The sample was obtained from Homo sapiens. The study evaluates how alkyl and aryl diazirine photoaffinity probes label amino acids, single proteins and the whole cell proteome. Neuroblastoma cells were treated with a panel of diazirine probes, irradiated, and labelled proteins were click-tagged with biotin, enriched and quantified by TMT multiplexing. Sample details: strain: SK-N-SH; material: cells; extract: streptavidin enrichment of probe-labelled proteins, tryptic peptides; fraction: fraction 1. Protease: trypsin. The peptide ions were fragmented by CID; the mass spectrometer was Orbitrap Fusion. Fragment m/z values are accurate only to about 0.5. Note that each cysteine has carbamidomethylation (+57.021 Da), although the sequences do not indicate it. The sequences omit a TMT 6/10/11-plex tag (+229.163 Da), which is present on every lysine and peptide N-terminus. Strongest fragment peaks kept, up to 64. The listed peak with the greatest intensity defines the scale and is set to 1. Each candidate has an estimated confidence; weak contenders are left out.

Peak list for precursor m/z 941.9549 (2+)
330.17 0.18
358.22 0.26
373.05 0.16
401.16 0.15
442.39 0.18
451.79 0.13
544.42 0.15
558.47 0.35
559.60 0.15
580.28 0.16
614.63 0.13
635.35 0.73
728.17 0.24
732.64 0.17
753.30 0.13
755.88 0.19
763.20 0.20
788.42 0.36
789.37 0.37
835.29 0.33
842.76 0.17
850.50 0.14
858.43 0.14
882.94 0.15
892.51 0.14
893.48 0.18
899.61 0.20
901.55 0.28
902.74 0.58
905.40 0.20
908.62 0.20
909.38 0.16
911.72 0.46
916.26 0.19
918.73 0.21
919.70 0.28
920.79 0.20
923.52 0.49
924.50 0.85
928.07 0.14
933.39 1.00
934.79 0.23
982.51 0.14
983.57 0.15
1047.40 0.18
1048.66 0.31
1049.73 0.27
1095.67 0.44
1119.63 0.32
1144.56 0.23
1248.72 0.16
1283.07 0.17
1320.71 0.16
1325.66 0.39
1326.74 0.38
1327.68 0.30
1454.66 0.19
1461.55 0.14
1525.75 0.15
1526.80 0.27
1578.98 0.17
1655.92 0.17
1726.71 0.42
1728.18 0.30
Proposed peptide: QAETELFAEAEEMR
ID confidence: confident, 99%
PTMs: only the fixed ones | Chemical formula: C77[13C]4H128N19[15N]O29S | Cleavages seen: 8 of 13 | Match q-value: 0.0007 | From protein: Myosin-10 (MYH10, P35580) | Species: Homo sapiens
Interpreted peaks: 635.35 = y5 | 835.29 = y7 +AE | 982.51 = y8 +F | 1095.67 = y9 +L | 1325.66 = y11 +TE | 1454.66 = y12 +E | 728.17 = y12^2 | 1525.75 = y13 +A | 358.22 = b1 +Q | 558.47 = b3 +AE | 788.42 = b5 +TE | 901.55 = b6 +L | 1048.66 = b7 +F | 1119.63 = b8 +A | 1248.72 = b9 +E | 933.39 = precursor-18^2 | 559.60 = b3 iso1 | 1326.74 = y11 iso1